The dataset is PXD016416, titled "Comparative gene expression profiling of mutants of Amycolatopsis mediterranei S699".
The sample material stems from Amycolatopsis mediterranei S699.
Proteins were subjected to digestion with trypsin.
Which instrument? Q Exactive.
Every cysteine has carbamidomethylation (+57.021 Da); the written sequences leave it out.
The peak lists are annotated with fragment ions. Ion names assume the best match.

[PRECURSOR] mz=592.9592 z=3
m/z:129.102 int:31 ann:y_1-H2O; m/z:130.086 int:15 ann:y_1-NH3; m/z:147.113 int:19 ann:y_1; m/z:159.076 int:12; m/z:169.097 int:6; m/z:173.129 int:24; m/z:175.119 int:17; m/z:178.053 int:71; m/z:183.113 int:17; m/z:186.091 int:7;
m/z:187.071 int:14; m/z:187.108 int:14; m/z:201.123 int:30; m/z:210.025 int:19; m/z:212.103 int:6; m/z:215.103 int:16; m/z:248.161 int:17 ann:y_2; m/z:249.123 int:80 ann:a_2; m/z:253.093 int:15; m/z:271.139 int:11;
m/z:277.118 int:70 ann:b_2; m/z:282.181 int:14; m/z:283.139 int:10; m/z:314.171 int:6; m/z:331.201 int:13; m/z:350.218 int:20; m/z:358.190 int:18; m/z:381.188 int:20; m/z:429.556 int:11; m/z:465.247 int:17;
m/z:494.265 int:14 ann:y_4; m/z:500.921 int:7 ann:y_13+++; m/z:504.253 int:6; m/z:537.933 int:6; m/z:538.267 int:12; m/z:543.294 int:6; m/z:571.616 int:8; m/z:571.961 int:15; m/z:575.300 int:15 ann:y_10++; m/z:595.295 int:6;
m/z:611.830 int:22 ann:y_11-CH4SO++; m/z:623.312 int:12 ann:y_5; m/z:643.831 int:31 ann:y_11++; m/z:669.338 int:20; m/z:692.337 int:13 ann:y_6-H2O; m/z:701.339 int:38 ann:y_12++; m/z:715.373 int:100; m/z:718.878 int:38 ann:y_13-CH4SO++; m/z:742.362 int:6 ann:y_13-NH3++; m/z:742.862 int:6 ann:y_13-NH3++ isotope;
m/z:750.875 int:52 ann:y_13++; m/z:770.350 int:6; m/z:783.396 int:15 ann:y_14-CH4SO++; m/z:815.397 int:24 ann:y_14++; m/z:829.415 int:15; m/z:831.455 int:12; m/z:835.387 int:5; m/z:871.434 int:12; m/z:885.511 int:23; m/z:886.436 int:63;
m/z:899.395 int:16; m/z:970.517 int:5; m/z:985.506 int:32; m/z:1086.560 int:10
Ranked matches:
#1 FEVDHSRPVSEVM(+15.99)TK - 99%
Chemical formula: C76H121N21O26S | Explained intensity: 40% | Neutral mass: 1775.856 Da | Order not shown by the fragments: S6-S10, V12-M13
Apparently also in the isolation window: VTVGNPASEGVR/2 at m/z 593.31, with y_1 175.12, b_2 201.12, y_7 715.37, y_8 829.42, y_9 886.44, y_10 985.51, y_11 1086.56